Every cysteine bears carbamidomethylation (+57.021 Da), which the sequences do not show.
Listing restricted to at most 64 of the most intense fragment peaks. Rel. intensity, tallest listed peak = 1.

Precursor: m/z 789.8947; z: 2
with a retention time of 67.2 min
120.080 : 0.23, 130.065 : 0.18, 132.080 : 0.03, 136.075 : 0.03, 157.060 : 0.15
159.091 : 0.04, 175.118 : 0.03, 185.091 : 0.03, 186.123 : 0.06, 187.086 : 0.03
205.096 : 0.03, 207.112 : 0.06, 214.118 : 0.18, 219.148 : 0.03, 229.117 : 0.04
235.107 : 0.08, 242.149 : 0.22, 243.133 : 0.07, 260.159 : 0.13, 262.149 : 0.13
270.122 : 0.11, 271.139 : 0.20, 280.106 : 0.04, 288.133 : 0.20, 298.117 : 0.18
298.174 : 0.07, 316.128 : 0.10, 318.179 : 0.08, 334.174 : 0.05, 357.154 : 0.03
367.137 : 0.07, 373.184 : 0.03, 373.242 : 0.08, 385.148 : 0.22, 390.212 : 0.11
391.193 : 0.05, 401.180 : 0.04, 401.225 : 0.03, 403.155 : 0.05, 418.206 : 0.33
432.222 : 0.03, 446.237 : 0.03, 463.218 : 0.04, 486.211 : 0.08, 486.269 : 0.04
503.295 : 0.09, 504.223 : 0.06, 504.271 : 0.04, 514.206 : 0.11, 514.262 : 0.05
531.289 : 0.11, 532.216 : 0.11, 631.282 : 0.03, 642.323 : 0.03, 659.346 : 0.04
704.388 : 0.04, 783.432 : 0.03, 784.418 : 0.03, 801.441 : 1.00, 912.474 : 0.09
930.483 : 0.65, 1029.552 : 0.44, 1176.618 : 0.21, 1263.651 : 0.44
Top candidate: EWSFVEPSLIESR
Chance of being right: 99%
Molecular formula: C72H107N17O23 | Theoretical neutral mass: 1577.7726 Da | Bond coverage: 10 of 12 | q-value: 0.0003 | Protein match: Amine oxidase (LOC116296883, A0A6P8HWT9) | Precursor neutral mass: 1577.775 Da | Order taken from the database: E1-W2, S8-L9
Interpreted peaks:
801.441  y7+
930.483  y8+
1263.651  y11+
1029.552  y9+
120.080  F immonium
385.148  b3-H2O+
1176.618  y10+
288.133  a2+
298.117  b2-H2O+
262.149  y2+
532.216  b4-H2O+
316.128  b2+
912.474  y8-H2O+
235.107  int(SF)
243.133  int(IE)
298.174  int(PSL)
207.112  int(SF-CO)
391.193  y3+
403.155  b3+
334.174  int(SFV)
504.271  y4+
463.218  int(SFVE)
159.091  W immonium
704.388  y6+
229.117  int(VE)
486.269  y4-H2O+
401.225  y7++
373.184  y3-H2O+
783.432  y7-H2O+
784.418  y7-NH3+
175.118  y1+
631.282  b5-H2O+
185.091  int(PS)

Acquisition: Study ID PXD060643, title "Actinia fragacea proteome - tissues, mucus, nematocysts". organism=Actinia fragacea. Peptides were generated by digestion with trypsin. Note that the instrument was Q Exactive HF.